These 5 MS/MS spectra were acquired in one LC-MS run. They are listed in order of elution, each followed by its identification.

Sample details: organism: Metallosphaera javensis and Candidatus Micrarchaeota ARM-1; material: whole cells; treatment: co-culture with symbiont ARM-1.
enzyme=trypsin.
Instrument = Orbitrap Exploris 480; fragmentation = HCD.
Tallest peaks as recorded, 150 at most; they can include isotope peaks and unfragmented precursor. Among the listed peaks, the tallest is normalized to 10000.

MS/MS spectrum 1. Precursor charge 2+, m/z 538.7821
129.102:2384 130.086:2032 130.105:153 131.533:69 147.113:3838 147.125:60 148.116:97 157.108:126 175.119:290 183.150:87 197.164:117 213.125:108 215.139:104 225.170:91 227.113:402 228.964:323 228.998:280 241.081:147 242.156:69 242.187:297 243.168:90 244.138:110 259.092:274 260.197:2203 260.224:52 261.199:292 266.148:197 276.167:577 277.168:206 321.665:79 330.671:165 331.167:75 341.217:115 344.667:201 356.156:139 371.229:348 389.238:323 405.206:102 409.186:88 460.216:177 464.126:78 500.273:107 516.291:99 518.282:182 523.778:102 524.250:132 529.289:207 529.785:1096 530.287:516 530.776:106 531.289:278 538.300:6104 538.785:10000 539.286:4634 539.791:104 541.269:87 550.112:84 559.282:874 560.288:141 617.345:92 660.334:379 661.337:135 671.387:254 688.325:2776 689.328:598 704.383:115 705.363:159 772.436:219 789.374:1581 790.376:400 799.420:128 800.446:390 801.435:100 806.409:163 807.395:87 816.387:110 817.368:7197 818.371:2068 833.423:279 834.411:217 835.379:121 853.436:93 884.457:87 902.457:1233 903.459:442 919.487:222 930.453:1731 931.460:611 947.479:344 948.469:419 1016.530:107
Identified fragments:
| m/z | ion |
|---|---|
| 147.113 | y1 |
| 260.197 | y2 |
| 389.238 | y3 |
| 518.282 | y4 |
| 617.345 | y5 |
| 704.383 | y6 |
| 833.423 | y7 |
| 244.138 | b2 |
| 460.216 | b4 |
| 559.282 | b5 |
| 688.325 | b6 |
| 344.667 | b6^2 |
| 817.368 | b7 |
| 409.186 | b7^2 |
| 930.453 | b8 |
| 129.102 | y1-H2O |
| 130.086 | y1-NH3 |
| 242.187 | y2-H2O |
| 243.168 | y2-NH3 |
| 371.229 | y3-H2O |
| 500.273 | y4-H2O |
| 227.113 | b2-NH3 |
| 356.156 | b3-NH3 |
| 541.269 | b5-H2O |
| 531.289 | a5 |
| 660.334 | a6 |
| 789.374 | a7 |
| 902.457 | a8 |
| 538.785 | p^2 |
| 241.081 | EE-H2O internal |
| 259.092 | EE internal |
| 130.105 | y1-H2O iso1 |
| 148.116 | y1 iso1 |
| 261.199 | y2 iso1 |
| 539.286 | p^2 iso1 |
| 539.791 | p^2 iso2 |
| 560.288 | b5 iso1 |
| 661.337 | a6 iso1 |
| 689.328 | b6 iso1 |
| 790.376 | a7 iso1 |
| 818.371 | b7 iso1 |
| 903.459 | a8 iso1 |
| 931.460 | b8 iso1 |
Assignment: SRESVEELK
Assignment confidence: secure, 99%
Lower-ranked matches: none found
PTMs: none
Error: -1.2 ppm
Observed mass: 1075.550 Da
Order not fixed by the main ion series: S1-R2

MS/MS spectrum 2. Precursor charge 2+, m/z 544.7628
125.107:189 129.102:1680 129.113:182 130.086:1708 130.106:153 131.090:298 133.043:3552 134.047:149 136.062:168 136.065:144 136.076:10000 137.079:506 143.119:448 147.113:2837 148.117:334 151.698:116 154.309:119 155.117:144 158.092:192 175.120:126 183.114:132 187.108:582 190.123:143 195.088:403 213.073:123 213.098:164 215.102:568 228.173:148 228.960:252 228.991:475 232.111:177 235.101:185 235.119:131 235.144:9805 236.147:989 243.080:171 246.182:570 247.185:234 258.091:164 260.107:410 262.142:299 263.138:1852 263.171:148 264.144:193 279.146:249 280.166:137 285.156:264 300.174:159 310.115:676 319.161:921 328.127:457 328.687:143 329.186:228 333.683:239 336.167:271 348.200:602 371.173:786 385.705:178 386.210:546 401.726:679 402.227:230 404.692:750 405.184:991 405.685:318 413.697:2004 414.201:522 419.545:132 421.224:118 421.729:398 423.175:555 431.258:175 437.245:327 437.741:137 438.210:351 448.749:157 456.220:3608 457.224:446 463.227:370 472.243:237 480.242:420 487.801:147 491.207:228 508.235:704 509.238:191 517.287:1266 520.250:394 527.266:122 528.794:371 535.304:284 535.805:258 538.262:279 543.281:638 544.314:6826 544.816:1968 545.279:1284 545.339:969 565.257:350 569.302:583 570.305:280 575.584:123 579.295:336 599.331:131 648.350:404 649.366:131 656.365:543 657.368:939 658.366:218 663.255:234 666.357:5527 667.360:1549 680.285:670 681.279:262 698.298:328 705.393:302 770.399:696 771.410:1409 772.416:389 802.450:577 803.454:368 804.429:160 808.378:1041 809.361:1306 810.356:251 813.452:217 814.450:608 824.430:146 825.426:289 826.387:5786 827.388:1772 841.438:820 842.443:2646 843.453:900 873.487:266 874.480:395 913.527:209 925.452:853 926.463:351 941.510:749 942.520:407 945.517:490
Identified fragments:
| m/z | ion |
|---|---|
| 147.113 | y1 |
| 262.142 | y2 |
| 319.161 | y3 |
| 456.220 | y4 |
| 569.302 | y5 |
| 285.156 | y5^2 |
| 666.357 | y6 |
| 333.683 | y6^2 |
| 826.387 | y7 |
| 413.697 | y7^2 |
| 925.452 | y8 |
| 463.227 | y8^2 |
| 263.138 | b2 |
| 423.175 | b3 |
| 129.102 | y1-H2O |
| 130.086 | y1-NH3 |
| 438.210 | y4-H2O |
| 648.350 | y6-H2O |
| 808.378 | y7-H2O |
| 404.692 | y7-H2O^2 |
| 235.144 | a2 |
| 195.088 | HG internal |
| 232.111 | VC(+57.02)-CO internal |
| 258.091 | C(+57.02)P internal |
| 260.107 | VC(+57.02) internal |
| 310.115 | HGD internal |
| 348.200 | PIH internal |
| 371.173 | C(+57.02)PI internal |
| 508.235 | C(+57.02)PIH internal |
| 520.250 | PIHGD internal |
| 133.043 | imm C(cam) |
| 136.076 | imm Y |
| 130.106 | y1-H2O iso1 |
| 131.090 | y1-NH3 iso1 |
| 134.047 | imm C(cam) iso1 |
| 137.079 | imm Y iso1 |
| 148.117 | y1 iso1 |
| 236.147 | a2 iso1 |
| 264.144 | b2 iso1 |
| 414.201 | y7^2 iso1 |
| 457.224 | y4 iso1 |
| 509.238 | C(+57.02)PIH internal iso1 |
| 570.305 | y5 iso1 |
| 667.360 | y6 iso1 |
| 827.388 | y7 iso1 |
| 926.463 | y8 iso1 |
Assignment: YVC(+57.02)PIHGDK
Assignment confidence: secure, 99%
Lower-ranked matches: none found
PTMs: carbamidomethylation on C3
Error: -0.9 ppm
Observed mass: 1087.511 Da
Order not fixed by the main ion series: none

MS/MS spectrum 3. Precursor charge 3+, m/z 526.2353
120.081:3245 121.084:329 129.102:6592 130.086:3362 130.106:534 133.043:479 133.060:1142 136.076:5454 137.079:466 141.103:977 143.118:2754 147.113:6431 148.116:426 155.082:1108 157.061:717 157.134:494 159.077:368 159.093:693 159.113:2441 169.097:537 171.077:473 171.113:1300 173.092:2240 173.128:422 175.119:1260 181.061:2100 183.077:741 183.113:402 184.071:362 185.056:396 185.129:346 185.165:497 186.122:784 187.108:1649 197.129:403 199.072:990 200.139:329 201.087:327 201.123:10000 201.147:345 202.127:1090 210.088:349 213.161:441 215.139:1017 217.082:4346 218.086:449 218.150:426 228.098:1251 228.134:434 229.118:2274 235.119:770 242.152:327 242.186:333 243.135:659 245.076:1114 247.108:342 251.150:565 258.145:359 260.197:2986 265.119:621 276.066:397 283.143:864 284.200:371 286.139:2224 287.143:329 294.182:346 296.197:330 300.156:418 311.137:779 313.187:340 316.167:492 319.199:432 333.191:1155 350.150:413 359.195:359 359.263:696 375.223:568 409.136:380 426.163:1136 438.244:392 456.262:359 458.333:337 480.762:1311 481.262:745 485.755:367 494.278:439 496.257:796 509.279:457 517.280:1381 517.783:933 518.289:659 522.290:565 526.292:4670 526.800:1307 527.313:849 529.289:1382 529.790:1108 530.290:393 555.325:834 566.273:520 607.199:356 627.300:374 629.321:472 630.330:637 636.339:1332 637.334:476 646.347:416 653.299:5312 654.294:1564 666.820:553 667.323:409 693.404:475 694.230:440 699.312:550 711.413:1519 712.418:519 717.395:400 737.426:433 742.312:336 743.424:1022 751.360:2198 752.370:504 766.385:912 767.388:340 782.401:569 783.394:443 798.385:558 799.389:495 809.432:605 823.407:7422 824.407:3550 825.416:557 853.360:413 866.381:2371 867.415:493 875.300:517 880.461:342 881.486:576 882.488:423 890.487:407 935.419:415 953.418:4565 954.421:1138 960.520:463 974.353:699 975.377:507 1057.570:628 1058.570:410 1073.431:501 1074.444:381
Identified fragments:
| m/z | ion |
|---|---|
| 147.113 | y1 |
| 260.197 | y2 |
| 359.263 | y3 |
| 458.333 | y4 |
| 960.520 | y8 |
| 480.762 | y8^2 |
| 1057.570 | y9 |
| 529.289 | y9^2 |
| 666.820 | y11^2 |
| 245.076 | b2 |
| 129.102 | y1-H2O |
| 130.086 | y1-NH3 |
| 242.186 | y2-H2O |
| 217.082 | a2 |
| 699.312 | PHDSYV internal |
| 133.043 | imm C(cam) |
| 136.076 | imm Y |
| 130.106 | y1-H2O iso1 |
| 137.079 | imm Y iso1 |
| 148.116 | y1 iso1 |
| 218.086 | a2 iso1 |
| 481.262 | y8^2 iso1 |
| 529.790 | y9^2 iso1 |
| 530.290 | y9^2 iso2 |
| 667.323 | y11^2 iso1 |
| 1058.570 | y9 iso1 |
Assignment: DEDC(+57.02)PHDSYVVIK
Assignment confidence: secure, 98%
Lower-ranked matches: none found
PTMs: carbamidomethylation on C4
Error: -2.2 ppm
Observed mass: 1575.684 Da
Order not fixed by the main ion series: D1-E2, D3-C4, H6-Y9

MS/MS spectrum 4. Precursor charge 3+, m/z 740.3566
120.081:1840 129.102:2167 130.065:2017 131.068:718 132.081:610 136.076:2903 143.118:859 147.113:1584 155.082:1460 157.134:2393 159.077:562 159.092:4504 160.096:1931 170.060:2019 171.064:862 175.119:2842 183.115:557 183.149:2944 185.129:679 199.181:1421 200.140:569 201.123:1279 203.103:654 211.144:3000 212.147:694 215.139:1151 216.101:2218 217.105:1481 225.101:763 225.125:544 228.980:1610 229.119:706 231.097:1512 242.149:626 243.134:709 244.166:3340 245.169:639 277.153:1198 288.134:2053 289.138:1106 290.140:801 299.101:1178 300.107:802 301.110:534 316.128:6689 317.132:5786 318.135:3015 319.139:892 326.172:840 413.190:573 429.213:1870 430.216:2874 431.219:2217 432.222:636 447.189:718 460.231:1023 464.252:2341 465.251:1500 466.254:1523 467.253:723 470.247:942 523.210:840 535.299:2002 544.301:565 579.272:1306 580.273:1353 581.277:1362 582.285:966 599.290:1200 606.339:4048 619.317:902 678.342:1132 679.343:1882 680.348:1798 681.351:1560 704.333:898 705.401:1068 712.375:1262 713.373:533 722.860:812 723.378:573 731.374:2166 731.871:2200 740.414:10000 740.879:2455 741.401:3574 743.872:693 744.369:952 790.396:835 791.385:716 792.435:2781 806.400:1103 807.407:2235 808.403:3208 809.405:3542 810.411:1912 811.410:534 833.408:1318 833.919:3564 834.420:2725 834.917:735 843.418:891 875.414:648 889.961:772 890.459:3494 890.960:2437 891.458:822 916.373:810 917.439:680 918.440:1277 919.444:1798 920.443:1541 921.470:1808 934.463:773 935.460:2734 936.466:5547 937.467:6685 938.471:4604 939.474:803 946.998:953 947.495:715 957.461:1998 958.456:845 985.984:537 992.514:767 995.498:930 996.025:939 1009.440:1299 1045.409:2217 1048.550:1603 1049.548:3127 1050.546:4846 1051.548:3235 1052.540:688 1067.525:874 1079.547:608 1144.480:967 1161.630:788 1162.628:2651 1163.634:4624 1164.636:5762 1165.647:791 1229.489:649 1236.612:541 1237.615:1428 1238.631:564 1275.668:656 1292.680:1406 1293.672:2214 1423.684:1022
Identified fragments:
| m/z | ion |
|---|---|
| 175.119 | y1 |
| 470.247 | y4 |
| 599.290 | y5 |
| 712.375 | y6 |
| 843.418 | y7 |
| 957.461 | y8 |
| 744.369 | y13^2 |
| 185.129 | b2 |
| 581.277 | y5-H2O |
| 157.134 | a2 |
| 136.076 | imm Y |
| 582.285 | y5-H2O iso1 |
| 713.373 | y6 iso1 |
| 958.456 | y8 iso1 |
Assignment: AIPGYETGVM(+15.99)NLNMLEHASR
Assignment confidence: probable, 90%
Lower-ranked matches: none found
PTMs: oxidation on M10
Error: -1.4 ppm
Observed mass: 2218.048 Da
Order not fixed by the main ion series: A1-I2, P3-T7, G8-L12, H17-S19

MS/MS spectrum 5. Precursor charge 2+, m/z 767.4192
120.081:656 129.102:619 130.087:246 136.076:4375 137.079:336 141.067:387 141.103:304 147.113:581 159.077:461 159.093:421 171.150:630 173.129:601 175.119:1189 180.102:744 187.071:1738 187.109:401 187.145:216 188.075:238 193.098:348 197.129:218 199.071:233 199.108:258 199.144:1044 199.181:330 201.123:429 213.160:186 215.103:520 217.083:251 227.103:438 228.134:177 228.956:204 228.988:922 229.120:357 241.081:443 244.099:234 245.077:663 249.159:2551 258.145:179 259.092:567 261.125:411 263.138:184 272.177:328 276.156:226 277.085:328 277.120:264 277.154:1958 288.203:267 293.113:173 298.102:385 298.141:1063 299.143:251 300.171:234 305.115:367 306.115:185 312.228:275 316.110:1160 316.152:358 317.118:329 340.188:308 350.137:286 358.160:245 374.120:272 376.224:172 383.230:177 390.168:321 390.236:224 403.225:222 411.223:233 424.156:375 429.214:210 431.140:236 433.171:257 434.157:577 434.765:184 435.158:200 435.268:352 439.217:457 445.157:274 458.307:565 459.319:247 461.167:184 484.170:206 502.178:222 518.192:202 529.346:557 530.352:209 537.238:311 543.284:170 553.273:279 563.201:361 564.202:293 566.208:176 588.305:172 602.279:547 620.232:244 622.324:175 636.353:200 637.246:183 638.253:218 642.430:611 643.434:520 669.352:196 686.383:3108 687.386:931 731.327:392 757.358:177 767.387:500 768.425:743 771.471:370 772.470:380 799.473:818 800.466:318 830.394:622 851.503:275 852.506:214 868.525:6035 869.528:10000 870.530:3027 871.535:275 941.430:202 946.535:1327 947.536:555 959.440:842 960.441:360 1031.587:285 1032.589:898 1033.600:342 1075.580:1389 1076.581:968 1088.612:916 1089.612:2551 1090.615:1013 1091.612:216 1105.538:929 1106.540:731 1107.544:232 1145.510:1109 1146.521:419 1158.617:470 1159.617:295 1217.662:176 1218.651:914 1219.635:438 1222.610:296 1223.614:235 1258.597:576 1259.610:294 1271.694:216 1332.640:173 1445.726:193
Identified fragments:
| m/z | ion |
|---|---|
| 175.119 | y1 |
| 403.225 | y3 |
| 686.383 | y6 |
| 799.473 | y7 |
| 946.535 | y8 |
| 1075.580 | y9 |
| 1222.610 | y10 |
| 199.144 | b2 |
| 312.228 | b3 |
| 588.305 | b5 |
| 669.352 | y6-NH3 |
| 1158.617 | y10-CH4SO |
| 1271.694 | y11-CH4SO |
| 171.150 | a2 |
| 120.081 | imm F |
| 687.386 | y6 iso1 |
| 947.536 | y8 iso1 |
| 1076.581 | y9 iso1 |
| 1159.617 | y10-CH4SO iso1 |
| 1223.614 | y10 iso1 |
Assignment: VVLM(+15.99)EFIPSVVER
Assignment confidence: probable, 90%
Lower-ranked matches: none found
PTMs: oxidation on M4
Error: -2.2 ppm
Observed mass: 1532.824 Da
Order not fixed by the main ion series: P8-V10, V11-E12
Looks chimeric with: ADEEGYPEIAGLLR (2+), giving b2 187.071, y2 288.203, b4 445.157, y4 458.307, b5 502.178, y5 529.346, y6 642.430, y7 771.471, y8 868.525, y9 1031.587, y10 1088.612